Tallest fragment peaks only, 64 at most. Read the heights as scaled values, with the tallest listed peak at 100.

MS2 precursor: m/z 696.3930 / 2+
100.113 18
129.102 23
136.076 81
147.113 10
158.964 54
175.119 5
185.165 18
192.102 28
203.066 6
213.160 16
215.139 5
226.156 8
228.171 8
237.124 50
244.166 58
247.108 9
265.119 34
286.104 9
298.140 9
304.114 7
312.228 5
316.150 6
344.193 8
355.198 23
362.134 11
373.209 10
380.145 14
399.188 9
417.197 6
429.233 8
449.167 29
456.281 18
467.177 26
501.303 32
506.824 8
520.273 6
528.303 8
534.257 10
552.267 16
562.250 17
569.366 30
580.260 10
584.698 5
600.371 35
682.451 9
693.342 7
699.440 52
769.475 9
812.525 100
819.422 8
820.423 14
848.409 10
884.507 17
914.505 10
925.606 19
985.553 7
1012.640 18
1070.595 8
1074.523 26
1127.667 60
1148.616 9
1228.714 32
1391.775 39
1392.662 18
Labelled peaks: 147.113 -> y1 +K; 244.166 -> y2 +P; 373.209 -> y3 +E; 501.303 -> y4 +K; 600.371 -> y5 +V; 699.440 -> y6 +V; 812.525 -> y7 +I; 925.606 -> y8 +I; 1012.640 -> y9 +S; 506.824 -> y9 2+; 1127.667 -> y10 +D; 1228.714 -> y11 +T; 265.119 -> b2 +YT; 380.145 -> b3 +D; 467.177 -> b4 +S; 580.260 -> b5 +I; 693.342 -> b6 +I; 1148.616 -> b10; 129.102 -> y1-H2O; 226.156 -> y2-H2O; 355.198 -> y3-H2O; 247.108 -> b2-H2O; 362.134 -> b3-H2O; 449.167 -> b4-H2O; 562.250 -> b5-H2O; 237.124 -> a2; 552.267 -> a5; 1391.775 -> p; 185.165 -> internal IV-CO; 203.066 -> internal DS; 213.160 -> internal IV; 228.171 -> internal VK; 286.104 -> internal TDS-H2O; 298.140 -> internal DSI-H2O; 304.114 -> internal TDS; 312.228 -> internal IVV; 316.150 -> internal DSI; 417.197 -> internal TDSI; 429.233 -> internal DSII; 456.281 -> internal VVKE; 136.076 -> imm Y
Candidates, best first:
  YTDSIIVVKEPK (very high)
Modified residues: none; Mass error: +0.5 ppm; Backbone bonds with an ion: 11 of 11; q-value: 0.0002; From protein: Vacuolar iron transporter family protein (NCAV_0720, A0A2K5AQH0); Location: 63-74; Organism: Candidatus Nitrosocaldus; Order not fixed by the main ion series: none

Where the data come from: Sample species: Candidatus Nitrosocaldus cavascurensis. The digesting enzyme was trypsin. Spectra from Q Exactive HF. Fragment m/z values are singly charged equivalents where a charge could be assigned, and as recorded otherwise.